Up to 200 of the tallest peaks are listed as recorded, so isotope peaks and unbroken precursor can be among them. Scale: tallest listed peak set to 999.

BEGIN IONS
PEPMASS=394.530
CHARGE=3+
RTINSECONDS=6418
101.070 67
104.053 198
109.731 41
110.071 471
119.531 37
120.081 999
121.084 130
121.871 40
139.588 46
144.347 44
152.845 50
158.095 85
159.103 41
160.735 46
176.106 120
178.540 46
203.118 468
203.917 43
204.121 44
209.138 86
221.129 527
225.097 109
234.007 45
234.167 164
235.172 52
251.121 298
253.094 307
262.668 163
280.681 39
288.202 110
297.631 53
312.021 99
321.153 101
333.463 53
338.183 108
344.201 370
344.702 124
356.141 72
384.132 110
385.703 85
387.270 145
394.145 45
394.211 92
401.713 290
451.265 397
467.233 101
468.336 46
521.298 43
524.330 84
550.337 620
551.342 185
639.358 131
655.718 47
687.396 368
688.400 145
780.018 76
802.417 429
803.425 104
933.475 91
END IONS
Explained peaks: {"338.183": "y2", "451.265": "y3", "550.337": "y4", "687.396": "y5", "344.201": "y5^2", "802.417": "y6", "401.713": "y6^2", "933.475": "y7", "467.233": "y7^2", "321.153": "y2-NH3", "221.129": "a2", "225.097": "internal DH-CO", "253.094": "internal DH", "384.132": "internal MDH", "394.145": "internal FMD", "104.053": "Imm-M", "110.071": "Imm-H", "120.081": "Imm-F", "121.084": "Imm-F isotope", "344.702": "y5^2 isotope", "551.342": "y4 isotope", "688.400": "y5 isotope", "803.425": "y6 isotope"}
Shortlist:
1. TFMDHVLRY, high, 99%
Molecular formula: C54H80N14O14S | Monoisotopic mass: 1180.5699 Da | Bonds covered: 6 of 8 | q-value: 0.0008 | Protein match: ATP-citrate synthase (ACLY, P53396) | Taxon: Homo sapiens | Order not shown by the fragments: T1-F2, R8-Y9

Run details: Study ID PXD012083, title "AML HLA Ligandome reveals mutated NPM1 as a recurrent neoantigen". Source organism: Homo sapiens. The study profiles HLA class I and class II (HLA-DR) ligandomes of primary acute myeloid leukemia tumor samples and two AML cell lines to look for endogenous neoantigens from recurrent shared mutations such as NPM1. Thirteen patient PBMC samples were each measured three times with complementary acquisition methods on an Orbitrap Elite, and the cell lines were measured on a Fusion Lumos. Sample conditions: material: peripheral blood mononuclear cells; clinical group: acute myeloid leukemia; extract: HLA-bound peptides (immunoprecipitation). Protease treatment was omitted before the peptides were measured. Precursor fragmentation: HCD.